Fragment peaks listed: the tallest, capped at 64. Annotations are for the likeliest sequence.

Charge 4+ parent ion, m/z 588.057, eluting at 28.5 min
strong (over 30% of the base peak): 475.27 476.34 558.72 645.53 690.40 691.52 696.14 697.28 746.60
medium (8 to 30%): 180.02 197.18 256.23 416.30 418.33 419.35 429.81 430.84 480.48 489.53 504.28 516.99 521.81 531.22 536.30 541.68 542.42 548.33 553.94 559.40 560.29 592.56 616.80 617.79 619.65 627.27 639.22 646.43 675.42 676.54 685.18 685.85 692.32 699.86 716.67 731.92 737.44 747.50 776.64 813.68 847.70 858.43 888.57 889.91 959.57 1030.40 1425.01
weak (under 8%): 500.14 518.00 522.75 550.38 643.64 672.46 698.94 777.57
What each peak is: y4 418.33, y5 +G 475.27, y7 +TV 675.42, y10^2 +K[Carbamidomethyl]AT 516.99, y12^2 +VT 616.80, y13^2 +G 645.53, y14^2 +T 696.14, y15^2 +T 746.60, y21^3 697.28, b6 690.40, b8 +PA 858.43, b8^2 429.81, b9 +T 959.57, b9^2 480.48, y15-18^2 737.44, b6-18 672.46, b11-18^2 550.38, y16^3 or b10-18^2 521.81, y5 iso1 476.34, y7 iso1 676.54
Leading candidate: LM[Oxidation]EGKDPATTGVTK[Carbamidomethyl]ATTVGGVSR
Chance of being right: 85%
PTMs: oxidation on M2 and carbamidomethylation on K14; Theoretical neutral mass: 2348.2006 Da; Explained intensity: 49%; Bond coverage: 10 of 22; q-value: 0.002; Protein match: Tubulin polymerization promoting protein family member 2 (TPPP2, A0A8D0QLY7); Location: 97-119; Taxon: Sus scrofa; Measured neutral mass: 2348.199 Da; Order not fixed by the main ion series: L1-M2, E3-D6, P7-A8, V12-T13, K14-T16, T17-V18, G20-R23

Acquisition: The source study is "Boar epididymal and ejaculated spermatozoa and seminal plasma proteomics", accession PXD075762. The origin of the sample is Sus scrofa domesticus. Recorded for this sample: strain: Pietrain; material: ejaculated spermatozoa; health: mature fertile; fraction: gel band 16; extract: SDS extraction, SDS-PAGE in-gel tryptic digest. The protein sample was treated with trypsin for digestion. Peptides were fragmented with CID and the spectra were recorded on LTQ Orbitrap Velos. Expect fragment mass errors of up to 0.5 m/z.